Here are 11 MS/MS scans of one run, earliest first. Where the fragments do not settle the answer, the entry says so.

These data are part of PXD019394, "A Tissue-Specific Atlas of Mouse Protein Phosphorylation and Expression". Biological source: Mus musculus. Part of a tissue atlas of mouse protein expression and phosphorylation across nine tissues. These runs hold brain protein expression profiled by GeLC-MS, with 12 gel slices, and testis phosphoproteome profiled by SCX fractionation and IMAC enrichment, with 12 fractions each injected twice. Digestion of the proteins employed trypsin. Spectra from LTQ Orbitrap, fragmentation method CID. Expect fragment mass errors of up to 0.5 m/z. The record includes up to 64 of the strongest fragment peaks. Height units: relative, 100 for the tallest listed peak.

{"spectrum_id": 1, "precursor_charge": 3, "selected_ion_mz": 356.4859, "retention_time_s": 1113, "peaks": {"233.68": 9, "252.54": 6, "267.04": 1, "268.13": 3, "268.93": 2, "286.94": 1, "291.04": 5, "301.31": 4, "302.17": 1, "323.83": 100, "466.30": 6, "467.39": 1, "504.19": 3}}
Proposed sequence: RS(ph)PT(ph)PPPR
Match probability: 0.90
Runners-up: none
Elemental formula: C39H68N14O17P2; Theoretical neutral mass: 1066.4362 Da; Share of listed intensity explained: 91%; Species: Mus musculus
Ions assigned:
- precursor-H3PO4+++, 323.83
- y4++, 233.68
- y4, 466.30
- b4-H3PO4++, 252.54
- b5-H3PO4++, 301.31
- b4-H3PO4, 504.19
- y4 isotope, 467.39

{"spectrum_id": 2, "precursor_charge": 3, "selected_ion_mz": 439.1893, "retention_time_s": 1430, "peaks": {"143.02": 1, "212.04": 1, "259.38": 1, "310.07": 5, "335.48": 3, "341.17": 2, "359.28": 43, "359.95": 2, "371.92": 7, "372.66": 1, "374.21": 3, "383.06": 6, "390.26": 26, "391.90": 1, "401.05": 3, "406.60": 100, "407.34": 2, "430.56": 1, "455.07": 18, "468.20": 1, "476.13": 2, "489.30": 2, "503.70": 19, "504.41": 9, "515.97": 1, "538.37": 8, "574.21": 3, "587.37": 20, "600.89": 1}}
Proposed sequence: AAS(ph)PS(ph)PQSVRR
Match probability: 0.98
Runners-up: none
Elemental formula: C47H84N18O22P2; Theoretical neutral mass: 1314.5483 Da; Share of listed intensity explained: 79%; Species: Mus musculus
Ions assigned:
- precursor-H3PO4+++, 406.60
- y9-H3PO4+++, 359.28
- y9++, 587.37
- y8++, 503.70
- y8-H3PO4++ or y7++, 455.07
- y9-H3PO4++, 538.37
- y6++, 371.92
- y10-H3PO4+++, 383.06
- b3, 310.07
- b5, 574.21
- b4, 407.34
- b5-H3PO4, 476.13

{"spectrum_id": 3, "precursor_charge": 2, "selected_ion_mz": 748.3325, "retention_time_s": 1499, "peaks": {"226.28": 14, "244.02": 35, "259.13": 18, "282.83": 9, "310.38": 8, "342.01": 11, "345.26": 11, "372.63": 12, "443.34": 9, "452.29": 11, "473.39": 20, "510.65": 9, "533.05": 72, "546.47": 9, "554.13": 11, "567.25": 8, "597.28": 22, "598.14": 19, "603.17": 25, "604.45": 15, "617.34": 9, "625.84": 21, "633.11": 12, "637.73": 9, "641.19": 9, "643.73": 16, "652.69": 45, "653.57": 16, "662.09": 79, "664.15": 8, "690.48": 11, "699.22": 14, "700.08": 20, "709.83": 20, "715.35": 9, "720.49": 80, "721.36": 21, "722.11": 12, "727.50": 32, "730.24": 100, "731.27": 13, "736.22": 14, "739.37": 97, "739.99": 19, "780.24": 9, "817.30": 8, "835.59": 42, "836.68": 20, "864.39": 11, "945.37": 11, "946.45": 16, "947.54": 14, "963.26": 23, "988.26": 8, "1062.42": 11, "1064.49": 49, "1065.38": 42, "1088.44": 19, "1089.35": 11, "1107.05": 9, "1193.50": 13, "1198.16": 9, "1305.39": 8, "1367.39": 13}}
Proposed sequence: (ac)-MEETQDSSSSKPK
Match probability: 0.99
Runners-up: none
Elemental formula: C59H98N16O27S; Theoretical neutral mass: 1494.6508 Da; Share of listed intensity explained: 47%; Species: Mus musculus
Ions assigned:
- precursor-H2O++, 739.37
- y7, 720.49
- y12++, 662.09
- b4, 533.05
- y10, 1064.49
- y10 isotope, 1065.38
- y8, 835.59
- y2, 244.02
- y9, 963.26
- y11++, 597.28
- y7 isotope, 721.36
- y8 isotope, 836.68
- y9-NH3, 946.45
- y11, 1193.50
- a5 or y6, 633.11
- y9-H2O, 945.37
- y5, 546.47
- y8-H2O, 817.30

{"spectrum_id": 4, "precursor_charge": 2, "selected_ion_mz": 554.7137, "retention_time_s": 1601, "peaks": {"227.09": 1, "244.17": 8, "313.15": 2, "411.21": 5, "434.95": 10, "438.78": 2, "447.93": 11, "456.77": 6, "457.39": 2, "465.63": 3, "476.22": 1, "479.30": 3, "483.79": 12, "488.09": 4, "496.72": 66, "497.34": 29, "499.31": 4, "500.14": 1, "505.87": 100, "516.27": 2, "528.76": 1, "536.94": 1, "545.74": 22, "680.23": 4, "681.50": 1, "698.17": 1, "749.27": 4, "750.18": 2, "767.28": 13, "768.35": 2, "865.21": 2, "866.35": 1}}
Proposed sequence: S(ph)RSWTS(ph)PK
Match probability: 0.70
Runners-up: S(ph)RSWT(ph)SPK - 0.15; SRSWT(ph)S(ph)PK - 0.10
The site of the modification is ambiguous.
Species: Mus musculus
Ions assigned, assuming the first:
- precursor-H3PO4++, 505.87
- precursor-H2O++, 545.74
- b6-H3PO4 or y6-H2O, 767.28
- y2, 244.17
- b4-H3PO4, 499.31
- b6, 865.21
- b6 isotope, 866.35
- b4-H3PO4 isotope, 500.14

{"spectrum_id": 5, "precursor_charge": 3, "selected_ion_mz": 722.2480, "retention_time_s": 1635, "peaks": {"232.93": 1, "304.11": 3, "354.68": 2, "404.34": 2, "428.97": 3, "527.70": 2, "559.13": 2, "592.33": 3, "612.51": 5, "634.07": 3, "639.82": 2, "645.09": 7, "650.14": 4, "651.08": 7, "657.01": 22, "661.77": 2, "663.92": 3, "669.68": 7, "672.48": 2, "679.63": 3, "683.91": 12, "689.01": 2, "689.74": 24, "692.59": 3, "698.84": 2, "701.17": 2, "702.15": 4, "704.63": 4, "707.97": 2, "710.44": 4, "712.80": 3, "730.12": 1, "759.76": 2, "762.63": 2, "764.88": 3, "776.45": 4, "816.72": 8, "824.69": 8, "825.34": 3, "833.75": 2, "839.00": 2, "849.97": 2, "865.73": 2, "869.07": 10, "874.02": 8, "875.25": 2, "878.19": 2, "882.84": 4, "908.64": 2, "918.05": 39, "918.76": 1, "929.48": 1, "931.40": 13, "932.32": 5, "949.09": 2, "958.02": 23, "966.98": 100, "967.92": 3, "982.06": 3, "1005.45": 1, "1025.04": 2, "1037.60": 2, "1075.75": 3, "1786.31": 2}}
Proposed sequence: TMADNS(ph)S(ph)DEYEEDNKEK
Match probability: 0.95
Runners-up: none
Elemental formula: C79H123N21O44P2S; Theoretical neutral mass: 2163.7229 Da; Share of listed intensity explained: 59%; Species: Mus musculus
Ions assigned:
- y15++, 966.98
- y15-H3PO4++, 918.05
- precursor-H3PO4+++, 689.74
- y15-H2O++, 958.02
- y14++, 931.40
- b13++ or y13-H3PO4++, 824.69
- y13++, 874.02
- y12++, 816.72
- y15+++, 645.09
- b11++, 702.15
- y10++, 650.14
- b3, 304.11
- y9++, 592.33
- b8, 982.06

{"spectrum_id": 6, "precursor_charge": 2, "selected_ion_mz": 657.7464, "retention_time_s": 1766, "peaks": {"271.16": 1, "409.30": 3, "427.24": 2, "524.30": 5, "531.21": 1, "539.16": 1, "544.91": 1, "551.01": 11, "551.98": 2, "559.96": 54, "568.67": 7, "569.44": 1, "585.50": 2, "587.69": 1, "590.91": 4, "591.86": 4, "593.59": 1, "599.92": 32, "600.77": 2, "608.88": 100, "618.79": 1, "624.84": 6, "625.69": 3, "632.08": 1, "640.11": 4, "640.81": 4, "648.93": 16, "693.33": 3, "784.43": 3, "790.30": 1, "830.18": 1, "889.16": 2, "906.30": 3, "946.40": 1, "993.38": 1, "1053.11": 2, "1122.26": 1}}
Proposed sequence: NRSS(ph)S(ph)VDSFR
Match probability: 0.55
Runners-up: NRS(ph)SS(ph)VDSFR - 0.40
The site of the modification is ambiguous.
Species: Mus musculus
Ions assigned, assuming the first:
- precursor-H3PO4++, 608.88
- precursor-H2O++, 648.93
- y4, 524.30
- b7, 906.30
- b6-H3PO4, 693.33
- y3, 409.30
- b4-H3PO4, 427.24
- y8-H3PO4, 946.40
- b8, 993.38

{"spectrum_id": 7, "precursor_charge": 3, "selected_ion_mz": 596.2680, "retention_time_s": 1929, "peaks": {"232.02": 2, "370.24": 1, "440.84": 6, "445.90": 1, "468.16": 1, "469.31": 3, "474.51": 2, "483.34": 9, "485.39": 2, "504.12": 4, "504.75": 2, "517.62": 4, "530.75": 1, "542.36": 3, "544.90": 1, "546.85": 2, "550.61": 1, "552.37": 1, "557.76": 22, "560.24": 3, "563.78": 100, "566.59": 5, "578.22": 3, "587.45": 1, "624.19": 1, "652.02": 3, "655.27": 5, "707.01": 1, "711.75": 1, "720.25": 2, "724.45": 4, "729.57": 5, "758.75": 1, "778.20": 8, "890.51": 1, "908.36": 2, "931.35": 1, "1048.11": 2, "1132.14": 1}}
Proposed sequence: RVTNAIS(ph)PESS(ph)PGVGR
Match probability: 0.75
Runners-up: RVTNAIS(ph)PES(ph)SPGVGR - 0.10
The site of the modification is ambiguous.
Species: Mus musculus
Ions assigned, assuming the first:
- precursor-H3PO4+++, 563.78
- y10-H2O++, 557.76
- y9++, 483.34
- b14++, 778.20
- y10++, 566.59
- b14-H3PO4++, 729.57
- b6, 655.27
- b7-H3PO4, 724.45
- y10-H3PO4++, 517.62
- b5, 542.36
- y2, 232.02

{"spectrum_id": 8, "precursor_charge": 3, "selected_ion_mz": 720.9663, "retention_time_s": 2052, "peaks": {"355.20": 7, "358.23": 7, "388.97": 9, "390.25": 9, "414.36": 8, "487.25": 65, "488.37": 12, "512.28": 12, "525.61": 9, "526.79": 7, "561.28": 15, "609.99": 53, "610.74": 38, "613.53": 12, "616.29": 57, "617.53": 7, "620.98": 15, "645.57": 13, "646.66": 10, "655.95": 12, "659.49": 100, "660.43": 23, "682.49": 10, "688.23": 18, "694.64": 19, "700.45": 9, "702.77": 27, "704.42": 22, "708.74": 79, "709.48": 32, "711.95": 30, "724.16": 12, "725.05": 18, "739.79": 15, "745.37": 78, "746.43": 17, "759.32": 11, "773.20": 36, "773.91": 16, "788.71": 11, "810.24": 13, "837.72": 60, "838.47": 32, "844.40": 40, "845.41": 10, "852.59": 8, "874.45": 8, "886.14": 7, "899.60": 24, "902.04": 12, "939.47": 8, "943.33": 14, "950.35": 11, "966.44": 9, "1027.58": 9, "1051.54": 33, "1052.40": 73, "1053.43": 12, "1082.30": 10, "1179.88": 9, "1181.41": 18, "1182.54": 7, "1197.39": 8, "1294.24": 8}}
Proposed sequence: ASRVPS(ph)S(ph)DEEVVEEPQSR
Match probability: 0.60
Runners-up: AS(ph)RVPS(ph)SDEEVVEEPQSR - 0.20; AS(ph)RVPSS(ph)DEEVVEEPQSR - 0.20
The site of the modification is ambiguous.
Species: Mus musculus
Ions assigned, assuming the first:
- b12++, 708.74
- y6, 745.37
- y4, 487.25
- b14++ or b15-H3PO4++, 837.72
- y5, 616.29
- b10++, 609.99
- y7, 844.40
- b13++, 773.20
- y6 isotope, 746.43
- y8 or b8-NH3, 943.33
- y4 isotope, 488.37
- b16++, 950.35
- y3, 390.25
- y14++, 874.45
- b4, 414.36
- b15++, 886.14

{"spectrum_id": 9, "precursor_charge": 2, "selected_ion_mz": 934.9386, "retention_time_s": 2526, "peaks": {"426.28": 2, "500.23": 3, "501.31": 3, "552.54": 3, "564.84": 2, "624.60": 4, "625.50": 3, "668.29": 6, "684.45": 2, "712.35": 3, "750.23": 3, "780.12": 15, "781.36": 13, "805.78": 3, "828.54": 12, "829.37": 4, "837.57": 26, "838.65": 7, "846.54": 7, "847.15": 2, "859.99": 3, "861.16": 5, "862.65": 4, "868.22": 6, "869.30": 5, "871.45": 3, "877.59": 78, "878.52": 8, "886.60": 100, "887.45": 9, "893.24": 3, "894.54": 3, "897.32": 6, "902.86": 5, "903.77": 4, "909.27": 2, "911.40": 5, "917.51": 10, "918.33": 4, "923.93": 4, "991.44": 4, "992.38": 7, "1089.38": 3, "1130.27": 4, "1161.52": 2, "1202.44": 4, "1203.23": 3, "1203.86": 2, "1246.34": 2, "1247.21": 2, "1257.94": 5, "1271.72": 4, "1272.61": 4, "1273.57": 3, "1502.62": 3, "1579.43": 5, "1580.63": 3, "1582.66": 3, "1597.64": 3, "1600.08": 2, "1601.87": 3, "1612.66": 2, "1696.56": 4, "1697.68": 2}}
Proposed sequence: RIPSAVSS(ph)PLNS(ph)PLDR
Match probability: 0.85
Runners-up: RIPSAVS(ph)SPLNS(ph)PLDR - 0.15
The site of the modification is ambiguous.
Elemental formula: C73H127N23O30P2; Theoretical neutral mass: 1867.8594 Da; Share of listed intensity explained: 23%; Species: Mus musculus
Ions assigned, assuming the first:
- b9-H3PO4, 877.59
- y8, 991.44
- b6, 624.60
- b12-H3PO4, 1271.72
- b11, 1202.44
- y7, 894.54
- y4, 500.23
- y14-NH3, 1582.66
- y13, 1502.62
- a4, 426.28

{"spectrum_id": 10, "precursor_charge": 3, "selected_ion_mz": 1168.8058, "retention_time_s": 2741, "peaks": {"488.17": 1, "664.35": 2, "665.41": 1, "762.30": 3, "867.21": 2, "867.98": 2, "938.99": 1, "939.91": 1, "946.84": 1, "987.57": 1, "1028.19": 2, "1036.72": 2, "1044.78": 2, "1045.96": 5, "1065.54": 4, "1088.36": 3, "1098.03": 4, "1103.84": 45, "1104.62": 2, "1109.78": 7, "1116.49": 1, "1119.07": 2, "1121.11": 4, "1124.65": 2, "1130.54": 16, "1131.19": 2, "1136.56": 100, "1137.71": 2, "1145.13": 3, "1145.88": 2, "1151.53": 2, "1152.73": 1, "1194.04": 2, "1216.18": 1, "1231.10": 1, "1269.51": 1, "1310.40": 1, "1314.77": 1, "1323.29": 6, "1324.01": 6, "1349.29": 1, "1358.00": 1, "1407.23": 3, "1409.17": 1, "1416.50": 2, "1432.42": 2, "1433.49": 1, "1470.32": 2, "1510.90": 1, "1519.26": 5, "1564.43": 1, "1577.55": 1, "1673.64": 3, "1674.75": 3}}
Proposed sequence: S(ph)GSRPQS(ph)PSGDAESRGDAAVYC(cam)YQAEAGEWR
Match probability: 0.45
Runners-up: SGS(ph)RPQS(ph)PSGDAESRGDAAVYC(cam)YQAEAGEWR - 0.30
The site of the modification is ambiguous.
Ions assigned, assuming the first:
- precursor-H3PO4+++, 1136.56
- y24++, 1323.29
- y27++, 1519.26
- y20++, 1145.13
- b7-H3PO4, 762.30
- y14, 1673.64
- y14 isotope, 1674.75
- b13, 1416.50
- y11, 1432.42
- y11 isotope, 1433.49

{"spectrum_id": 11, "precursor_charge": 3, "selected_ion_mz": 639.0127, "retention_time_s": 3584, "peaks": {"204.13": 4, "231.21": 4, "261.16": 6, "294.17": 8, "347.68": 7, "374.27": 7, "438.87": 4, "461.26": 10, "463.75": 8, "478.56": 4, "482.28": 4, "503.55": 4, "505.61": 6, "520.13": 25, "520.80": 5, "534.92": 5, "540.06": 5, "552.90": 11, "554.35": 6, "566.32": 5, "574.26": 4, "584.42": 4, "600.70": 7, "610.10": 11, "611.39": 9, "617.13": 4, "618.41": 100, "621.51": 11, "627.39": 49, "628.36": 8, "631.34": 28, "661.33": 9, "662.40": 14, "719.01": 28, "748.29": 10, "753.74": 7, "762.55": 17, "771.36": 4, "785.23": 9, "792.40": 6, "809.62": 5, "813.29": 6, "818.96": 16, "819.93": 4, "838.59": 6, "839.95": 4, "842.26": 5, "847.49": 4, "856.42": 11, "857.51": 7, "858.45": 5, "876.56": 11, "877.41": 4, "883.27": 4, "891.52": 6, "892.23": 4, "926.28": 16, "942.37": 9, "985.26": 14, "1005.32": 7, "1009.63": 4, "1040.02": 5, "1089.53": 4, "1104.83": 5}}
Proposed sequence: LNNNVEELLQSSLSLGGK
Match probability: 0.90
Runners-up: none
Elemental formula: C81H139N23O30; Theoretical neutral mass: 1914.0058 Da; Share of listed intensity explained: 42%; Species: Mus musculus
Ions assigned:
- b11++, 627.39
- b13-H2O++, 719.01
- b9++, 520.13
- b14-H2O++, 762.55
- b8, 926.28
- b15-H2O++, 818.96
- b12-H2O++, 662.40
- b16++, 856.42
- y9, 876.56
- y5, 461.26
- y8, 748.29
- a7, 785.23
- y7, 661.33
- y4, 374.27
- b7, 813.29
- y3, 261.16
- b14++, 771.36
- b10++, 584.42
- y6, 574.26
- y2, 204.13
- y9 isotope, 877.41
- y9++, 438.87